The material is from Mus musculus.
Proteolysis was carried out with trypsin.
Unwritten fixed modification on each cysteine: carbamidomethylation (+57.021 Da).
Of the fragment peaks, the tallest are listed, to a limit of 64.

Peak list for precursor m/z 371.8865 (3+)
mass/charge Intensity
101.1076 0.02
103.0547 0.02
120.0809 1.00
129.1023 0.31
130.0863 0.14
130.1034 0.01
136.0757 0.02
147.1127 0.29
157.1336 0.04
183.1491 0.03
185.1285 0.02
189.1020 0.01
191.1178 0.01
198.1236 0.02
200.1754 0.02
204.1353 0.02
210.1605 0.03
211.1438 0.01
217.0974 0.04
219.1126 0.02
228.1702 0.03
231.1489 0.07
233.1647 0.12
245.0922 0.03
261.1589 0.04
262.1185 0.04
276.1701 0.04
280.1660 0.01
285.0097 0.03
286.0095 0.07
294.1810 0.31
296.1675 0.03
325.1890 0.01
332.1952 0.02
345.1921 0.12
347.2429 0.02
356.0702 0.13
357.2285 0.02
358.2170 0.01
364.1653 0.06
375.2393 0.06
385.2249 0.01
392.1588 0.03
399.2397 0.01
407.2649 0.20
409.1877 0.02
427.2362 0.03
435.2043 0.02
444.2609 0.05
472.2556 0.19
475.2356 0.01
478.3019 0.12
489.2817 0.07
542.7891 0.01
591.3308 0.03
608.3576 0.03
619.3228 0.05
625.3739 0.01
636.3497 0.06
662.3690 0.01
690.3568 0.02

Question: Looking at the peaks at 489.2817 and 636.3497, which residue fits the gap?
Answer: It works out to 147.0680, which fits phenylalanine (F) (residue mass 147.0684).

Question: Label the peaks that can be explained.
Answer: 147.1127 (y1); 294.1810 (y2); 407.2649 (y3); 204.1353 (y3^2+); 478.3019 (y4); 625.3739 (y5); 296.1675 (y7^3+); 228.1702 (b2); 375.2393 (b3); 489.2817 (b4); 636.3497 (b5); 129.1023 (y1-18); 130.0863 (y1-17); 276.1701 (y2-18); 210.1605 (b2-18); 211.1438 (b2-17); 357.2285 (b3-18); 472.2556 (b4-17); 619.3228 (b5-17); 690.3568 (b6-17); 345.1921 (b6-18^2+); 101.1076 (a1); 200.1754 (a2); 347.2429 (a3); 608.3576 (a5); 157.1336 (int(AL-28)); 185.1285 (int(AL)); 191.1178 (int(FA-28)); 219.1126 (int(FA)); 233.1647 (int(LF-28)); 261.1589 (int(LF)); 262.1185 (int(FN)); 332.1952 (int(FAL)); 409.1877 (int(FNF)); 120.0809 (imm. F)

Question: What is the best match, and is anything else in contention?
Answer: {"KVFNFALFK": "99%"}